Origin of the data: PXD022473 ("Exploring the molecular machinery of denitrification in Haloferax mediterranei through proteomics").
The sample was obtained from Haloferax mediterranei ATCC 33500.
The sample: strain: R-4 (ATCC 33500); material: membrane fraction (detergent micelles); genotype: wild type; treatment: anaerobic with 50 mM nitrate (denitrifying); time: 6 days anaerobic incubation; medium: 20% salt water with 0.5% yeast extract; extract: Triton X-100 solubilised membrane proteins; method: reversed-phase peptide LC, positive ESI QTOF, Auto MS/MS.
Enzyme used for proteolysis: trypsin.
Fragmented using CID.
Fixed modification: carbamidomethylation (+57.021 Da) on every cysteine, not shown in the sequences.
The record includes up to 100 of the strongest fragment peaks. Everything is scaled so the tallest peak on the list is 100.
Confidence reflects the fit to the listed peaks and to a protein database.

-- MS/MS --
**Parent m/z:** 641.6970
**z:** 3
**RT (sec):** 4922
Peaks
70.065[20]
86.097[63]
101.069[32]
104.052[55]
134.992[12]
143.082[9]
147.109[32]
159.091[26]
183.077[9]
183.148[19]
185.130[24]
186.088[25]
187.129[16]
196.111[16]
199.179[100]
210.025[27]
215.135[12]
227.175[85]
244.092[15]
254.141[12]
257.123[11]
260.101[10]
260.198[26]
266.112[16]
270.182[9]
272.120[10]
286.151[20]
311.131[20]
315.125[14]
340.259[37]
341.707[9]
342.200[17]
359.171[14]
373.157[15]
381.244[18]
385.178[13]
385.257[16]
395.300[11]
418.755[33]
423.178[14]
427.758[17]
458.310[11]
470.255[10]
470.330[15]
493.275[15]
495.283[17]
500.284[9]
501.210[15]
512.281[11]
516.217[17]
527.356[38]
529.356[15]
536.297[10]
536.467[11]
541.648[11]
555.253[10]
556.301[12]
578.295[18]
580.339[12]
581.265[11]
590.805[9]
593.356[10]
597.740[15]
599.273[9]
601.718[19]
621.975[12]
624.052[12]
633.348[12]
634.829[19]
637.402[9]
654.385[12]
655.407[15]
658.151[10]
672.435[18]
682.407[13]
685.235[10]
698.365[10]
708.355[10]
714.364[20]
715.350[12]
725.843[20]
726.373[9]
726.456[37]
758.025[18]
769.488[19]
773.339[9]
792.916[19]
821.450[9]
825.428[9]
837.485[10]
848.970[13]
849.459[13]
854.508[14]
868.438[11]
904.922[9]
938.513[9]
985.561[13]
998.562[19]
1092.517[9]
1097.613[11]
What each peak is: 260.20 [y2], 470.33 [y4], 527.36 [y5], 655.41 [y6], 726.46 [y7], 854.51 [y8], 427.76 [y8++], 985.56 [y9], 493.28 [y9++], 714.36 [y14++], 848.97 [y17++], 227.18 [b2], 340.26 [b3], 682.41 [b7], 938.51 [b10], 837.49 [y8-NH3], 593.36 [b6-H2O], 199.18 [a2], 244.09 [int GDA], 257.12 [int AGQ], 270.18 [int LVG], 70.07 [Imm-P], 86.10 [Imm-L/I], 101.07 [Imm-Q], 104.05 [Imm-M]
Candidate peptides: {"LLLVGDAAGQMQAQGPIIK": "high, 99%"}
Modifications: none
Precursor mass error: +1.7 ppm
Share of listed intensity explained: 39%
Cleavages seen: 11 of 18
Organism: Haloferax mediterranei
Precursor neutral mass: 1922.069 Da
Stretches of unproven order: V4-G5, D6-A7, A8-Q10, P16-I17, I18-K19